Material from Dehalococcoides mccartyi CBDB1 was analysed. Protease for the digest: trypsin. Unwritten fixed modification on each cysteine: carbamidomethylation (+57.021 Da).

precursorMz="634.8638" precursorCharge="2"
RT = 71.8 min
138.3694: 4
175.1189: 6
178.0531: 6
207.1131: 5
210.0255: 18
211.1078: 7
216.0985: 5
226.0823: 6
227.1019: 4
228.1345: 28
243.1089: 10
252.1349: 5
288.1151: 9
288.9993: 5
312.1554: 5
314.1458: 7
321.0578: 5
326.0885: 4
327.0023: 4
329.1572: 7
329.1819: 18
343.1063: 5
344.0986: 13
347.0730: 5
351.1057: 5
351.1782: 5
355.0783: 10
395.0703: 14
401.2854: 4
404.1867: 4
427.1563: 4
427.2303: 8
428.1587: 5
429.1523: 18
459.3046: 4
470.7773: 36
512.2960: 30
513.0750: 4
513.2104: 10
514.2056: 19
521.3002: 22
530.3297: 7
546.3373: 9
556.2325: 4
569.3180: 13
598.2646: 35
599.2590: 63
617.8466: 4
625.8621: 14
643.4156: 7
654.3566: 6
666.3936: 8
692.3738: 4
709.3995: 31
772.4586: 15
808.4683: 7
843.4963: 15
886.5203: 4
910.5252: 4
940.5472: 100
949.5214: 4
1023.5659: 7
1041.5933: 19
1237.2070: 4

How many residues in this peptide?
A total of 11 residues.

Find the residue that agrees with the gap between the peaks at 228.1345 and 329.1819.
The interval measures 101.0474 and matches threonine (T), residue mass 101.0477.

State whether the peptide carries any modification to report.
No, there is none to report.

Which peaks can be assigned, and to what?
175.1189  y_1
211.1078  b_2-NH3
216.0985  int(NT)
228.1345  b_2
312.1554  b_3-NH3
329.1819  b_3
401.2854  y_3
470.7773  y_8++
512.2960  y_9-H2O++
521.3002  y_9++
530.3297  y_4
569.3180  y_10-H2O++
625.8621  parent-H2O++
643.4156  y_5
772.4586  y_6
843.4963  y_7
940.5472  y_8
1041.5933  y_9

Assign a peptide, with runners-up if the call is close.
LNTPAELEILR (99%)

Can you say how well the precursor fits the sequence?
Theoretical m/z = 634.8641, thus error = -0.4 ppm.

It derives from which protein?
Hydrogenase subunit HymB (cbdbA846, A0A916KMF7), residues 4 to 14.